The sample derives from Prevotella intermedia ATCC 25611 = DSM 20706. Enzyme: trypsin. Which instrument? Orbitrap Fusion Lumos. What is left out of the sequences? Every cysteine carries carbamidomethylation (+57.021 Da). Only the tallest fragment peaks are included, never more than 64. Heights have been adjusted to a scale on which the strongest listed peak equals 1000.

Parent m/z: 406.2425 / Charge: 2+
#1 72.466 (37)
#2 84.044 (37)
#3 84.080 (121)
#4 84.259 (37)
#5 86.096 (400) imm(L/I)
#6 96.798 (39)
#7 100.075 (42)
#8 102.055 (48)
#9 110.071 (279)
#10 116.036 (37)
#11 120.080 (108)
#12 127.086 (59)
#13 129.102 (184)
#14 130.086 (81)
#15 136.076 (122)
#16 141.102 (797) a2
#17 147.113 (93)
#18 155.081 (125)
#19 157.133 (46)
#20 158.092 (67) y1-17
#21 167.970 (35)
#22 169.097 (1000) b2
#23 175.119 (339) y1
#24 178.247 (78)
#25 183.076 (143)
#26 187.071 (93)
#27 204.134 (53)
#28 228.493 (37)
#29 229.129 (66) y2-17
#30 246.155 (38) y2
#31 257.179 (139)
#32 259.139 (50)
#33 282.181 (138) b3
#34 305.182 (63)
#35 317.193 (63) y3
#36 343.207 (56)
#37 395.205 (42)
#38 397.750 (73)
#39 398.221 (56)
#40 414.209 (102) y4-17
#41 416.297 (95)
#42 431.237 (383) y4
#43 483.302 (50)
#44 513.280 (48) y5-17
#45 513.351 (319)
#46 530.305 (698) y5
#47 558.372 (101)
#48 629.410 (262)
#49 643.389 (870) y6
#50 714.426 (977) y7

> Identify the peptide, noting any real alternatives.
PAIVNAAR (high, 99%)

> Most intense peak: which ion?
Peak m/z 169.097 -> b2: the first 2 residues (PA), charge 1+.

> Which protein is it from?
Peptidase M16 (CTI16_09570, A0AAJ3RHN7), residues 482 to 489; the same sequence is also encoded elsewhere (other genes: 7).